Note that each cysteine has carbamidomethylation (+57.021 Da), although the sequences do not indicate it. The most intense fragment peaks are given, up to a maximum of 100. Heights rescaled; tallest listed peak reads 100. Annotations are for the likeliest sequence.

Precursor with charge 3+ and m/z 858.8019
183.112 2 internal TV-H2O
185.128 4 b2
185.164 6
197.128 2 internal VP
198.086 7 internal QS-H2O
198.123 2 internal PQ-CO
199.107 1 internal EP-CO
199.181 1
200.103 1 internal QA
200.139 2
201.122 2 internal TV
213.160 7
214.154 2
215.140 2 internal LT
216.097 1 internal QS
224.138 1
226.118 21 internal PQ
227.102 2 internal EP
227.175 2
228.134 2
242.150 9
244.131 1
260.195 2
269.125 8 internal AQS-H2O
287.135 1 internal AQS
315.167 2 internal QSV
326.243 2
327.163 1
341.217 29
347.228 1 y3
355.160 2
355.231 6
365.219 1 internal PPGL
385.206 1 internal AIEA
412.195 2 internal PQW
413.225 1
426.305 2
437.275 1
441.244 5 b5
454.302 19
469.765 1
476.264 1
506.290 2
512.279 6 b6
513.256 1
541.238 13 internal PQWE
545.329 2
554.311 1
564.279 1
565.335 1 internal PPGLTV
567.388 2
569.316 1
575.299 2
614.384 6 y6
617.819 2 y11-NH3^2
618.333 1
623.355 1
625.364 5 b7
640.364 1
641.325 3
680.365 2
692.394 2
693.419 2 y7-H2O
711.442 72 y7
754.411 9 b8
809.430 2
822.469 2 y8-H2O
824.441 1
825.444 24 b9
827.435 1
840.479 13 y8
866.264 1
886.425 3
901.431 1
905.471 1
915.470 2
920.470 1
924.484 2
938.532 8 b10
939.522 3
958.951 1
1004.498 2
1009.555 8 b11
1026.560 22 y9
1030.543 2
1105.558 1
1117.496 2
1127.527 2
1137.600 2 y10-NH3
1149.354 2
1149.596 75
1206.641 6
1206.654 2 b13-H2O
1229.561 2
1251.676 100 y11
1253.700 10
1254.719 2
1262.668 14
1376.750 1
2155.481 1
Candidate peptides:
1. IAAGQAIEAIAQSVPQWEPPGLTVK, probability 98%
Molecular formula: C117H188N30O35
Calculated monoisotopic mass: 2573.3853 Da
Share of listed intensity explained: 58%
Bonds covered: 14 of 24
Protein: TATA-binding protein-associated factor 172 (NEMVEDRAFT_v1g169525, A7SE43)
Location: 71-95
Organism: Nematostella vectensis
Observed mass: 2573.384 Da
Order taken from the database: I1-A2, A3-Q5, Q12-V14, P15-Q16, P20-L22, T23-K25

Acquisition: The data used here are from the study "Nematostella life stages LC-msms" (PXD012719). The sample derives from Nematostella vectensis. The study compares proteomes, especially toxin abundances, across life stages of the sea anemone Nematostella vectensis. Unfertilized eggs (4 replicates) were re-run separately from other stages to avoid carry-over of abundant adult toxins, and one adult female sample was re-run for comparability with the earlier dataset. Digest: trypsin. Instrument used: Q Exactive. These are deconvoluted peaks, so an ion of higher charge, the precursor included, can appear at its 1+ m/z.